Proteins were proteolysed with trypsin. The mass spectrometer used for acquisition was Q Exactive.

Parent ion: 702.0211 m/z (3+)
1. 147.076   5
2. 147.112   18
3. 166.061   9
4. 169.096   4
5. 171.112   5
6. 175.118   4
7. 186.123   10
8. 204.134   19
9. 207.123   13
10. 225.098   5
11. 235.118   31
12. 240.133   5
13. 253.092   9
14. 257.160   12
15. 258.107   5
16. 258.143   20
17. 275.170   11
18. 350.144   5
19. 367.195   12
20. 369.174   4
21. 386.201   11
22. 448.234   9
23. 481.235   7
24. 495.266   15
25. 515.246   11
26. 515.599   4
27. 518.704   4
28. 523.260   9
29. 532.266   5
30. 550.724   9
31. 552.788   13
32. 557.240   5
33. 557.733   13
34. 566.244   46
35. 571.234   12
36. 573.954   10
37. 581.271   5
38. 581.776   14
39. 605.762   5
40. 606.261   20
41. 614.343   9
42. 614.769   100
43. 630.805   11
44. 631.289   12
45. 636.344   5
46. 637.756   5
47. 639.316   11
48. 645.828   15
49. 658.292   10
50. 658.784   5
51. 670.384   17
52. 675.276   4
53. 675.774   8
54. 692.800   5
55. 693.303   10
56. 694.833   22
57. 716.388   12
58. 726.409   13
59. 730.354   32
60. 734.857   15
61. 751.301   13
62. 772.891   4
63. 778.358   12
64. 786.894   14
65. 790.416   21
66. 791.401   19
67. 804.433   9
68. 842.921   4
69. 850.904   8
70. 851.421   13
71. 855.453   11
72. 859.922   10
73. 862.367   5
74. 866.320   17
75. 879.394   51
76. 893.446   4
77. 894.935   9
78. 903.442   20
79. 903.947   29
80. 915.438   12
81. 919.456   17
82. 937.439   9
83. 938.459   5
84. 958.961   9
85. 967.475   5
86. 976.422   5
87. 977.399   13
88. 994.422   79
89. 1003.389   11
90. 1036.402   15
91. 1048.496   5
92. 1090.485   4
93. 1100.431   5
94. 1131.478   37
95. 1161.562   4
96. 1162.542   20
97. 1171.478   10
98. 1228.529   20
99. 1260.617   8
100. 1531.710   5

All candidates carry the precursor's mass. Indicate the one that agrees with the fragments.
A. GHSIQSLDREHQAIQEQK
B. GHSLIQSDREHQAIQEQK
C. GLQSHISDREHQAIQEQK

Result: C, GLQSHISDREHQAIQEQK.

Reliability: confident
Annotated peaks: 730.354 [b13++], 903.947 [y15++ isotope], 694.833 [b12++], 903.442 [y15++], 258.143 [y2-NH3], 791.401 [y13++], 147.112 [y1], 734.857 [y12++], 495.266 [a5], 786.894 [b14++], 851.421 [y14-NH3++], 257.160 [y2-H2O], 915.438 [b16++], 716.388 [y6], 386.201 [b4], 630.805 [b11++], 275.170 [y2], 515.246 [y4-NH3], 859.922 [y14++], 523.260 [b5], 894.935 [y15-NH3++], 958.961 [y16-NH3++], 636.344 [b6], 532.266 [y4], 171.112 [b2], 967.475 [y16++], 369.174 [b4-NH3]